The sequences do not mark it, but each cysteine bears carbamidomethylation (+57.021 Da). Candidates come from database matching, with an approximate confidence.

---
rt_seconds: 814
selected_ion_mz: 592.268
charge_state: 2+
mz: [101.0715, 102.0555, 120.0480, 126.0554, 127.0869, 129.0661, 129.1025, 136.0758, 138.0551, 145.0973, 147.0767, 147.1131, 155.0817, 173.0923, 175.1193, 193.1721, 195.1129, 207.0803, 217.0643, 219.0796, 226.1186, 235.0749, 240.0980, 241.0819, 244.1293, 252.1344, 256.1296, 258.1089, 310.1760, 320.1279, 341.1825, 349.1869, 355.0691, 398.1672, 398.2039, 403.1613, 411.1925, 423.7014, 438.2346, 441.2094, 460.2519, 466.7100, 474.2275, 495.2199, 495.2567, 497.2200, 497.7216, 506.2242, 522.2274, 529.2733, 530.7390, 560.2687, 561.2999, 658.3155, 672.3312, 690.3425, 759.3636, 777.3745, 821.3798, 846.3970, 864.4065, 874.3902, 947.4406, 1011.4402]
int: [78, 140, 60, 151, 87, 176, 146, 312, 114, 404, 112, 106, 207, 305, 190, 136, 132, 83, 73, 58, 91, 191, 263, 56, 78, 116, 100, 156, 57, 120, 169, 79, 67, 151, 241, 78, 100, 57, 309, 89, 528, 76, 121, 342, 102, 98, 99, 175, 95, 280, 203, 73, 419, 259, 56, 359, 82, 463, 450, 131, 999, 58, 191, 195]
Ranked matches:
#1 TAM[Oxidation]SSETPTSR	0.99
Modifications: oxidation on M3
Theoretical neutral mass: 1182.5187 Da
Bond coverage: 7 of 10
From protein: Lactoperoxidase (LPO, P22079)
Species: Homo sapiens
Neutral mass: 1182.521 Da
Order taken from the database: T1-A2, P8-S10
Labelled peaks: immonium E 102.0555, a2 145.0973, b2-H2O 155.0817, b2 173.0923, y1 175.1193, int. M[Oxidation]S-CO 207.0803, int. M[Oxidation]S-H2O 217.0643, int. AM[Oxidation] 219.0796, int. M[Oxidation]S 235.0749, b3-CH4SO 256.1296, b3 320.1279, y8-H2O++ 423.7014, y4 460.2519, y9-CH4SO++ 474.2275, y9-H2O++ 497.2200, y9-H2O++ M+1 497.7216, y9++ 506.2242, precursor-CH4SO++ 560.2687, y5 561.2999, y6-H2O 672.3312, y6 690.3425, y7-H2O 759.3636, y7 777.3745, y8-H2O 846.3970, y8 864.4065, y9-CH4SO 947.4406, y9 1011.4402

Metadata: The analysed material came from Homo sapiens. The sample: material: saliva; clinical group: healthy; fraction: 6. For digestion, trypsin was used. Frag. method: HCD.